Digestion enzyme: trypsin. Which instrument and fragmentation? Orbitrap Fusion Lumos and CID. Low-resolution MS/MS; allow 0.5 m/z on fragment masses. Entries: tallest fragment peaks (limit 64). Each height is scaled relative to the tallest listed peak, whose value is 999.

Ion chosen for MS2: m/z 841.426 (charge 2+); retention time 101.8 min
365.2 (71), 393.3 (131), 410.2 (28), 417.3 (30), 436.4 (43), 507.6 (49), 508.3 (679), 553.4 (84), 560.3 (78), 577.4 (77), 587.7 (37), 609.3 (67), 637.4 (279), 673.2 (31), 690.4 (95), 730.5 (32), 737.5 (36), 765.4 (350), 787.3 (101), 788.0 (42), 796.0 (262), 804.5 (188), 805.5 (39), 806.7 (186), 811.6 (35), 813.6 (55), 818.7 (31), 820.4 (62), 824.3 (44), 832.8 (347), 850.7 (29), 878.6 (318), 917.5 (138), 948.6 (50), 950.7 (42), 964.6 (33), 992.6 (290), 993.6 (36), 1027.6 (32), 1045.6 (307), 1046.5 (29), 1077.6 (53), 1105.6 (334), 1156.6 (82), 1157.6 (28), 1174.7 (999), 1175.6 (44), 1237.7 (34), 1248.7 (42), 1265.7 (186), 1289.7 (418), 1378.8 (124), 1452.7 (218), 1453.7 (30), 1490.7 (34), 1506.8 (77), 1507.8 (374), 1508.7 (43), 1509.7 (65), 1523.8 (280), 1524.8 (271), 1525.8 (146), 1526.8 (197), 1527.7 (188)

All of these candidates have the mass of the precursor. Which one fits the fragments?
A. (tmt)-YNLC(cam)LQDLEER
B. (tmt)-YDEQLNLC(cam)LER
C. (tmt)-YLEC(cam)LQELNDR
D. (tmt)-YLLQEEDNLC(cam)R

Option: B; peptide: (tmt)-YDEQLNLC(cam)LER. b and y ions that find a matching peak: 6 for A, 19 for B, 3 for C and 4 for D.

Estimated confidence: near certain
Explained peaks: 365.2 -> a1+ | 393.3 -> b1+ | 417.3 -> y3+ | 508.3 -> b2+ | 560.3 -> y4-NH3+ | 577.4 -> y4+ | 609.3 -> a3+ | 637.4 -> b3+ | 690.4 -> y5+ | 737.5 -> a4+ | 765.4 -> b4+ | 804.5 -> y6+ | 805.5 -> y6+ 13C | 832.8 -> p-H2O++ | 878.6 -> b5+ | 917.5 -> y7+ | 964.6 -> a6+ | 992.6 -> b6+ | 993.6 -> b6+ 13C | 1027.6 -> y8-H2O+ | 1045.6 -> y8+ | 1046.5 -> y8+ 13C | 1077.6 -> a7+ | 1105.6 -> b7+ | 1156.6 -> y9-H2O+ | 1174.7 -> y9+ | 1175.6 -> y9+ 13C | 1237.7 -> a8+ | 1248.7 -> b8-NH3+ | 1265.7 -> b8+ | 1289.7 -> y10+ | 1378.8 -> b9+ | 1490.7 -> b10-NH3+ | 1507.8 -> b10+ | 1508.7 -> b10+ 13C